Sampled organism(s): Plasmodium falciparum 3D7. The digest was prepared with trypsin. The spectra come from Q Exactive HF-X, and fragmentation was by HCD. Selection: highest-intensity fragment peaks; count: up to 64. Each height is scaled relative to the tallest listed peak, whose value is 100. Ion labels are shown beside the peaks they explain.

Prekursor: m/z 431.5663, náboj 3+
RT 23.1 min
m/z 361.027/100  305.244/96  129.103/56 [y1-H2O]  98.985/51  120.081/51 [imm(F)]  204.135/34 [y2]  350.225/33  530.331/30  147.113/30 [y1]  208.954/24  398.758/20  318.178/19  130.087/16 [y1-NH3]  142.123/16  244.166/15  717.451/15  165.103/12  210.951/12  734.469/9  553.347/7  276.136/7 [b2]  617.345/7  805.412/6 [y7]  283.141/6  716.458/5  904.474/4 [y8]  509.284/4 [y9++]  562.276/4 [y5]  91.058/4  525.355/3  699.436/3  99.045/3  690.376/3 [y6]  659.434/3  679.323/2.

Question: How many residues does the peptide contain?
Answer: 11 amino acid residues.

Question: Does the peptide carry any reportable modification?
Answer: No reportable modification.

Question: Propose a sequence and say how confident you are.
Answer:
#1 FQIVDKDKDGK (confidence 0.99)

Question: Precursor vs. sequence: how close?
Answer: Theoretical m/z 431.5663; mass error -0.1 ppm.

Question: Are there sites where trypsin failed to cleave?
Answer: Yes; the enzyme missed 2, after K6 and K8.

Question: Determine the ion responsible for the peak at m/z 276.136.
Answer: The peak at m/z 276.136 belongs to b2, i.e. the first 2 residues (FQ), charge 1+.